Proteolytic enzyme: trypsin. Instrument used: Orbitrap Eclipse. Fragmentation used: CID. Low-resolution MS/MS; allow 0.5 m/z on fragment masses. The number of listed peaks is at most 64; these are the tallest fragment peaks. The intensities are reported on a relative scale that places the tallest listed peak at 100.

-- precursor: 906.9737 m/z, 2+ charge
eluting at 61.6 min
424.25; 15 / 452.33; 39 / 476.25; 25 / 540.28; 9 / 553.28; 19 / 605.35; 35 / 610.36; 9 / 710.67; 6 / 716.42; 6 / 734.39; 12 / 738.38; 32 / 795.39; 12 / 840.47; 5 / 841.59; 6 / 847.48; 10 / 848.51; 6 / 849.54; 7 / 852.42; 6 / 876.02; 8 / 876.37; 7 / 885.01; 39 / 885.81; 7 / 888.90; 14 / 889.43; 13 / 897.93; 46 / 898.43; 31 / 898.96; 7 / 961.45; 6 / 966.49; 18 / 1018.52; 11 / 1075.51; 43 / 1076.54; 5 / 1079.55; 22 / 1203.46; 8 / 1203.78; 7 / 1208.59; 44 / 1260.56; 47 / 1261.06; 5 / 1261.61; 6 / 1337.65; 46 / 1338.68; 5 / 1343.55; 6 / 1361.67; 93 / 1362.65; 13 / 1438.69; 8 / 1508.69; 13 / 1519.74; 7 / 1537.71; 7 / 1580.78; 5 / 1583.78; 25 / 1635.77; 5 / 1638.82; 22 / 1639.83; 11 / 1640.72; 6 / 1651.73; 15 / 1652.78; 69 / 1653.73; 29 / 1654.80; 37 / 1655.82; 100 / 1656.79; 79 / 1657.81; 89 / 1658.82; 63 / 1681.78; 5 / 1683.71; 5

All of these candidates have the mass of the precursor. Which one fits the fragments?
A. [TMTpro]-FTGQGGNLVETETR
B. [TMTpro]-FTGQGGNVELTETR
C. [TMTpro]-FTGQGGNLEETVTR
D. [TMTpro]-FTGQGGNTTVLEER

Result: C, [TMTpro]-FTGQGGNLEETVTR.

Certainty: 99%
Peak labels: 424.25 is a1, 452.33 is b1, 476.25 is y4, 553.28 is b2, 605.35 is y5, 610.36 is b3, 716.42 is y6-H2O, 734.39 is y6, 738.38 is b4, 795.39 is b5, 847.48 is y7, 848.51 is y7 13C, 852.42 is b6, 897.93 is precursor-H2O^2, 961.45 is y8, 966.49 is b7, 1018.52 is y9, 1075.51 is y10, 1076.54 is y10 13C, 1079.55 is b8, 1203.46 is y11, 1208.59 is b9, 1260.56 is y12, 1337.65 is b10, 1338.68 is b10 13C, 1343.55 is y13-H2O, 1361.67 is y13, 1362.65 is y13 13C, 1438.69 is b11, 1519.74 is b12-H2O, 1537.71 is b12, 1638.82 is b13, 1639.83 is b13 13C